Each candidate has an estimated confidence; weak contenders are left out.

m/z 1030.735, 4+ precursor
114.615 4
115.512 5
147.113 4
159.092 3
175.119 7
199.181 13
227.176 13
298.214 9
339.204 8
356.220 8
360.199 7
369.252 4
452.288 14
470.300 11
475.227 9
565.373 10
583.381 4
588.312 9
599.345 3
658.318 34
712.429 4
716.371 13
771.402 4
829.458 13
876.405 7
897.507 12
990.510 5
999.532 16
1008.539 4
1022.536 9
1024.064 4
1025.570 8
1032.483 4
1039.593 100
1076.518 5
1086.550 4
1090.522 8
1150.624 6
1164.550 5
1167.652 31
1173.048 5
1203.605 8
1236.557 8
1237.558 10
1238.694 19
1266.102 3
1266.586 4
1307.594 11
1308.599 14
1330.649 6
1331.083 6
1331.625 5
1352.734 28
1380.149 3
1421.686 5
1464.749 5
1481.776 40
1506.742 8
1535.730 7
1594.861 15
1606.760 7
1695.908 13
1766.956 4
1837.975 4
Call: RAFEETQIDIPGGGSHGGSTM[Oxidation]SLWEVM[Oxidation]QSDLIPEEQR (0.90)
Intensity explained: 11% | Bond coverage: 8 of 36 | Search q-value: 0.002 | Source protein: Plectin (PLEC, Q15149) | Protein positions: 3702-3738 | Species: Homo sapiens | Neutral mass: 4118.911 Da
Assignments:
- imm W, 159.09
- y1, 175.12
- y5, 658.32
- y6, 771.40
- y9, 1086.55
- b9, 1090.52
- b23^2, 1173.05
- b10, 1203.61
- b26^2, 1380.15

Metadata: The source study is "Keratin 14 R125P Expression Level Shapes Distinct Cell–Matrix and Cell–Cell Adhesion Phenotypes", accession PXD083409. Organism of origin: Homo sapiens. Recorded for this sample: material: integrin adhesion complexes from keratinocytes; time: 72 h culture; extract: DTBP-crosslinked integrin adhesion complex isolation, in-gel trypsin digestion. Proteolysis: trypsin. MS/MS acquired on Q Exactive HF.